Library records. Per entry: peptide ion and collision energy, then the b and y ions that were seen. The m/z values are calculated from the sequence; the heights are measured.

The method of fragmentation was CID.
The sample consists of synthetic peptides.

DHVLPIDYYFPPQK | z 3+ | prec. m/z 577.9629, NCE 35
1263.604  10 [b10];
1116.536  160 [b9];
1057.499  20 [y8];
953.473  330 [b8];
942.472  50 [y7];
808.927  40 [y13^2+];
793.388  290 [b13^2+];
790.409  310 [b7];
779.409  330 [y6];
740.398  20 [y12^2+];
729.359  20 [b12^2+];
690.864  20 [y11^2+];
680.832  80 [b11^2+];
675.382  120 [b6];
634.322  30 [y10^2+];
632.306  999 [b10^2+];
616.345  729 [y5];
562.298  100 [b5];
558.772  929 [b9^2+];
529.253  140 [y8^2+];
477.240  350 [b8^2+];
471.740  290 [y7^2+];
469.277  849 [y4];
465.246  80 [b4];
395.708  50 [b7^2+];
390.208  110 [y6^2+];
372.224  40 [y3];
352.162  10 [b3];
338.195  10 [b6^2+];
308.676  80 [y5^2+];
235.142  40 [y4^2+]

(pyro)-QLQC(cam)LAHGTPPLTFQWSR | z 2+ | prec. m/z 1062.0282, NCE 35
1861.905  10 [b16];
1675.826  20 [b15];
1547.767  10 [b14];
1497.760  80 [y13];
1426.723  210 [y12];
1299.651  30 [b12];
1289.664  470 [y11];
1232.642  130 [y10];
1131.595  999 [y9];
1034.542  130 [y8];
992.462  529 [b9];
974.972  110 [b17^2+];
949.970  80 [y16^2+];
931.456  10 [b16^2+];
891.414  150 [b8];
885.941  50 [y15^2+];
834.393  230 [b7];
824.405  80 [y6];
749.383  10 [y13^2+];
723.357  70 [y5];
713.865  60 [y12^2+];
697.334  70 [b6];
626.297  80 [b5];
576.289  30 [y4];
566.301  30 [y9^2+];
513.213  120 [b4];
448.230  20 [y3];
353.182  50 [b3]

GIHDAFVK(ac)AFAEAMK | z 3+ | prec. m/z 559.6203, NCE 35
981.515  141 [b9];
937.481  76 [y8];
910.478  54 [b8];
810.416  65 [y14^2+];
767.376  858 [y7];
765.874  337 [b14^2+];
753.874  22 [y13^2+];
740.373  185 [b7];
700.354  358 [b13^2+];
696.339  597 [y6];
685.345  22 [y12^2+];
664.835  130 [b12^2+];
641.304  76 [b6];
627.831  33 [y11^2+];
600.314  163 [b11^2+];
592.313  33 [y10^2+];
564.795  33 [b10^2+];
549.270  489 [y5];
518.778  152 [y9^2+];
494.236  119 [b5];
491.261  999 [b9^2+];
478.233  250 [y4];
469.244  304 [y8^2+];
455.743  836 [b8^2+];
423.199  33 [b4];
384.191  98 [y7^2+];
370.690  65 [b7^2+];
349.190  239 [y3];
308.172  22 [b3];
278.153  76 [y2];
275.139  11 [y5^2+];
175.099  22 [y3^2+]

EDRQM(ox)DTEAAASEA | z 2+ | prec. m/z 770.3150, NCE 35
1321.532  156 [b12];
1234.500  687 [b11];
1163.463  578 [b10];
1139.452  16 [y11];
1092.426  343 [b9];
1021.389  265 [b8];
1011.394  16 [y10];
892.346  78 [b7];
791.299  62 [b6];
749.331  47 [y8];
725.791  999 [b13^2+];
676.272  47 [b5];
661.270  468 [b12^2+];
648.284  94 [y7];
617.754  749 [b11^2+];
582.235  234 [b10^2+];
546.717  31 [b9^2+];
529.237  31 [b4];
519.241  94 [y6];
448.204  109 [y5];
401.178  16 [b3];
377.167  140 [y4];
306.130  172 [y3]

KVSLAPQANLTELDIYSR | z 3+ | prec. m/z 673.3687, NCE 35
1294.664  10 [y11];
1252.690  30 [b12];
1223.627  40 [y10];
1123.647  60 [b11];
1109.584  70 [y9];
1022.599  210 [b10];
996.500  999 [y8];
945.502  60 [y17^2+];
922.494  210 [b17^2+];
909.515  130 [b9];
895.968  330 [y16^2+];
895.452  769 [y7];
878.978  549 [b16^2+];
852.452  30 [y15^2+];
797.446  380 [b15^2+];
795.472  230 [b8];
766.409  909 [y6];
760.391  709 [y13^2+];
740.904  370 [b14^2+];
724.435  110 [b7];
711.865  30 [y12^2+];
683.390  280 [b13^2+];
653.325  939 [y5];
647.836  50 [y11^2+];
626.848  330 [b12^2+];
612.317  180 [y10^2+];
596.377  80 [b6];
562.327  240 [b11^2+];
555.295  100 [y9^2+];
538.298  380 [y4];
511.803  420 [b10^2+];
499.324  929 [b5];
498.753  160 [y8^2+];
455.261  100 [b9^2+];
448.230  40 [y7^2+];
428.287  280 [b4];
425.214  729 [y3];
398.240  50 [b8^2+];
383.708  40 [y6^2+];
362.721  20 [b7^2+];
315.203  20 [b3];
298.692  10 [b6^2+];
262.151  200 [y2];
228.171  30 [b2]

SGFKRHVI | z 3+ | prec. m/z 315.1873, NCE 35
428.761  960 [y7^2+];
420.224  77 [b4];
406.730  999 [b7^2+];
400.250  768 [y6^2+];
357.196  960 [b6^2+];
326.716  77 [y5^2+];
292.129  615 [b3];
231.170  230 [y2];
145.061  77 [b2];
132.102  192 [y1]

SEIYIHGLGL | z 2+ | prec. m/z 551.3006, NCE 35
970.499  190 [b9];
913.478  749 [b8];
885.519  889 [y8];
800.394  40 [b7];
772.435  999 [y7];
743.372  90 [b6];
609.372  370 [y6];
606.313  100 [b5];
507.785  40 [y9^2+];
496.288  310 [y5];
493.229  170 [b4];
485.753  240 [b9^2+];
457.243  50 [b8^2+];
443.263  769 [y8^2+];
386.721  20 [y7^2+];
359.229  40 [y4];
330.166  280 [b3];
302.207  40 [y3];
217.082  500 [b2];
189.123  390 [y2]

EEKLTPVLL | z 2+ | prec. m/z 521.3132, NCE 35
910.524  195 [b8];
797.440  321 [b7];
783.534  46 [y7];
655.439  23 [y6];
601.319  253 [b5];
542.355  92 [y5];
500.271  57 [b4];
455.766  999 [b8^2+];
441.307  999 [y4];
399.224  34 [b7^2+];
387.187  23 [b3];
259.092  23 [b2];
245.186  494 [y2]

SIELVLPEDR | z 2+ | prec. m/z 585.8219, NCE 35
970.520  120 [y8];
841.478  130 [y7];
728.394  300 [y6];
655.403  539 [b6];
629.325  949 [y5];
542.318  569 [b5];
516.241  999 [y4];
485.764  120 [y8^2+];
443.250  220 [b4];
330.166  100 [b3];
290.146  10 [y2];
201.123  50 [b2]